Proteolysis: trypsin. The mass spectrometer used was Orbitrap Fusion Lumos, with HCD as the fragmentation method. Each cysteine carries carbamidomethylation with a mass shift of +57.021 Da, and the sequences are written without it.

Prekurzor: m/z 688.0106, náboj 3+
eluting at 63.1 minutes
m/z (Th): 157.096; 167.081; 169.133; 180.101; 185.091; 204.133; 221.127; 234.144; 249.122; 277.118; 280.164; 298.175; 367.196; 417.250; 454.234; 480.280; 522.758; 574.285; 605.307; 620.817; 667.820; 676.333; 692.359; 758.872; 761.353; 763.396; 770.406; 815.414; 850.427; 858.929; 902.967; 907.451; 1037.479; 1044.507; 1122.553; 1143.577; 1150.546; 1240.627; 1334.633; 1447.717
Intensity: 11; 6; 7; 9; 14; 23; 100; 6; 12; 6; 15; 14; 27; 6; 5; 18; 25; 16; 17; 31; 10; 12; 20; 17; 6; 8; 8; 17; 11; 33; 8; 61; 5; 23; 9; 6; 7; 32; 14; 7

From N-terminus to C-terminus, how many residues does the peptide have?
It has 19 residues.

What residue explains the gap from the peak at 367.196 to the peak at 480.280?
The two peaks differ by 113.084; this matches leucine or isoleucine (L/I), residue mass 113.084.

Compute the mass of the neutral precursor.
Evaluating 3 × (m/z − 1.00728) gives 2061.010 Da.

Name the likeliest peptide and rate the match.
TFPSLFEPVHGSAPDIYGK
Confidence: 99%
Alternative assignments: none in contention

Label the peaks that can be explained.
y2 (204.13), y3 (367.20), y4 (480.28), y6 (692.36), y7 (763.40), y8 (850.43), y9 (907.45), y10 (1044.51), y10 2+ (522.76), y11 (1143.58), y12 (1240.63), y12 2+ (620.82), y14 2+ (758.87), y15 2+ (815.41), y16 2+ (858.93), y17 3+ (605.31), b2 (249.12), y13-H2O 2+ (676.33), a2 (221.13), internal PS-CO (157.10), internal PS-H2O (167.08), internal PS (185.09), internal FE (277.12), internal PSL-H2O (280.16), internal PSL (298.18), internal PSLFE (574.29)